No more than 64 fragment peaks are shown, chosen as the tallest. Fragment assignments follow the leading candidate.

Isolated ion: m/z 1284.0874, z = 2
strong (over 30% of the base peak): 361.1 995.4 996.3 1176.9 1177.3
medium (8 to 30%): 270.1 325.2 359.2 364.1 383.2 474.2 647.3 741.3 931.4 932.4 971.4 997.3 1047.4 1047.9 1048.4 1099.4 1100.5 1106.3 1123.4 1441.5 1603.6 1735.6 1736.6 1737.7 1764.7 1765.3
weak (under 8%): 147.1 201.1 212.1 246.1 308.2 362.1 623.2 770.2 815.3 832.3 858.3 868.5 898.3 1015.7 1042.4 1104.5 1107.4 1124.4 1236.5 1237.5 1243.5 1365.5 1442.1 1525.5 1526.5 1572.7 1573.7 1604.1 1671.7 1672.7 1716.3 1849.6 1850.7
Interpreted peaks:
147.1,y1+ +K
364.1,y3+ +C[Carbamidomethyl]G
623.2,y5+ +C[Carbamidomethyl]V
770.2,y6+ +M[Oxidation]
898.3,y8+ +GA
995.4,y9+ +P
1123.4,y10+ +Q
1236.5,y11+ +L
1365.5,y12+ +E
1525.5,y13+ +C[Carbamidomethyl]
1735.6,y15+ +PL
868.5,y15++
1849.6,y16+ +N
1047.9,y18++ +PF
201.1,b2+ +SL
361.1,b3+ +C[Carbamidomethyl]
474.2,b4+ +I
832.3,b7+ +PFN
1042.4,b9+ +PL
1572.7,b13+
1106.3,y10-NH3+
815.3,b7-NH3+
362.1,b3+ M+1
996.3,y9+ M+1
1107.4,y10-NH3+ M+1
1124.4,y10+ M+1
1237.5,y11+ M+1
1526.5,y13+ M+1
1573.7,b13+ M+1
1736.6,y15+ M+1
1850.7,y16+ M+1
Sequence: SLC[Carbamidomethyl]IPFNPLC[Carbamidomethyl]ELQPGAM[Oxidation]C[Carbamidomethyl]VC[Carbamidomethyl]GK
Conf.: 99%
Modifications: carbamidomethylation on C3, carbamidomethylation on C10, oxidation on M17, carbamidomethylation on C18 and carbamidomethylation on C20
Calculated monoisotopic mass: 2566.1511 Da
Precursor mass error: +3.6 ppm
Intensity explained: 51%
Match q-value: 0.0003
Protein match: Bifunctional glutamate/proline--tRNA ligase (Eprs1, Q8CGC7)
Position in protein: 1478-1499
Precursor neutral mass: 2566.160 Da
Order not shown by the fragments: S1-L2, P5-F6, P8-L9, G15-A16, C18-V19, C20-G21

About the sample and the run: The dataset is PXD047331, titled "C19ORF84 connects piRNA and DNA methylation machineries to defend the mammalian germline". Biological source: Mus musculus. Proteolytic enzyme: trypsin. Acquisition: HCD on Orbitrap Fusion Lumos. Fragment tolerance: 0.5 m/z.